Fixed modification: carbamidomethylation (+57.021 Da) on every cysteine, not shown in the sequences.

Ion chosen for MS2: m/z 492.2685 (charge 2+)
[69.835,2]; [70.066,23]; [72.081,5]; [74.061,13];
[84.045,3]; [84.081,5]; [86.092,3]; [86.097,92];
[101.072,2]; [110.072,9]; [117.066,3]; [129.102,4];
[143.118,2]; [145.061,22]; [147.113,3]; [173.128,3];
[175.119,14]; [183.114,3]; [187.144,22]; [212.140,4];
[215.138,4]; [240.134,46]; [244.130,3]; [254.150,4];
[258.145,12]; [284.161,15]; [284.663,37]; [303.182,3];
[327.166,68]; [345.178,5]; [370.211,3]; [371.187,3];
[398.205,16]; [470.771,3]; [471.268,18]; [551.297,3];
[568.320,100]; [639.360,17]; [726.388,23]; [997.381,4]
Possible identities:
- [+43.0058]-TLSAPPAQR (almost certain, 99%)
Modifications: carbamylation on the N-terminus
Molecular formula: C41H70N14O14
Calculated mass: 982.5196 Da
Intensity explained: 83%
Species: Homo sapiens
Order taken from the database: P6-A7
Annotated peaks:
mz,ion
568.320,y5
86.097,immonium L/I
327.166,b3-H2O
240.134,b2-H2O
284.663,y5^2
70.066,immonium P
726.388,y7
145.061,b1
471.268,y4
639.360,y6
398.205,b4-H2O
175.119,y1
74.061,immonium T
258.145,b2
345.178,b3
117.066,a1
84.045,immonium Q-NH3
303.182,y2
551.297,y5-NH3
101.072,immonium Q

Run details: The sample was obtained from Homo sapiens. The protease here was trypsin. Precursor fragmentation: HCD.